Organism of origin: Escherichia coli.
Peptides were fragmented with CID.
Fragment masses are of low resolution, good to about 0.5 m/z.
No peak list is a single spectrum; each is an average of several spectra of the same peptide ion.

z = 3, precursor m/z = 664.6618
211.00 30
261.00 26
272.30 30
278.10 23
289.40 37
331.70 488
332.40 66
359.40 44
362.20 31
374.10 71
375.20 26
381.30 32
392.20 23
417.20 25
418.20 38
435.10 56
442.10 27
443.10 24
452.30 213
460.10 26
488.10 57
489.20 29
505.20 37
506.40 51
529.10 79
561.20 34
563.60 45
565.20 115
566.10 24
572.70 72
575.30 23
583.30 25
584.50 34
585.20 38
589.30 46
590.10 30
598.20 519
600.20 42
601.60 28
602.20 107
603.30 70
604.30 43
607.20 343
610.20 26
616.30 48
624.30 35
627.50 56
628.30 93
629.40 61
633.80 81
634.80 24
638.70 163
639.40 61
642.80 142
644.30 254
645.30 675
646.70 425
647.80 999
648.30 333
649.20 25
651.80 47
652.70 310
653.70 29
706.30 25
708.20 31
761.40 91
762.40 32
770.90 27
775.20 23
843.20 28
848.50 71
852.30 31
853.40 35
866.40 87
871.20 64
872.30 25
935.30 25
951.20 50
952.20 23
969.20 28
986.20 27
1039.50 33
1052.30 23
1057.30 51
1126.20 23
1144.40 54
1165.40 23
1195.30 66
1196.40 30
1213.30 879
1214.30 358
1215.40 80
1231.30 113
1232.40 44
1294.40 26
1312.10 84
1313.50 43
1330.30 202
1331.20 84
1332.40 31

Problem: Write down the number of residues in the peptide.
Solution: Its length is 18 residues.

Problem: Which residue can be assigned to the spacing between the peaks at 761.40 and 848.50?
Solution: The match is serine (S): gap 87.10, residue mass 87.03.

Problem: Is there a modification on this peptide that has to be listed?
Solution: Negative.

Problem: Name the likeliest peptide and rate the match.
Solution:
1. LFTSGTTYDASSVPLYNR (prob. 99%)

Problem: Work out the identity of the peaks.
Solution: 452.30 [y3+], 565.20 [y4+], 331.70 [y5++], 761.40 [y6+], 848.50 [y7+], 935.30 [y8+], 561.20 [y10++], 642.80 [y11++], 866.40 [y16++], 261.00 [b2+], 362.20 [b3+], 607.20 [b6+], 708.20 [b7+], 871.20 [b8+], 1057.30 [b10+], 1144.40 [b11+], 1231.30 [b12+], 1330.30 [b13+], 644.30 [y5-H2O+], 645.30 [y5-NH3+], 633.80 [y11-H2O++], 566.10 [y4+ iso1], 762.40 [y6+ iso1], 872.30 [b8+ iso1], 1232.40 [b12+ iso1], 1331.20 [b13+ iso1]

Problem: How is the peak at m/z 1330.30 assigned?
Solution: The ion b13+ gives the peak at m/z 1330.30; it corresponds to the first 13 residues (LFTSGTTYDASSV), charge 1+.

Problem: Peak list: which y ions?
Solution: y3, y4, y5, y6, y7, y8, y10, y11 and y16.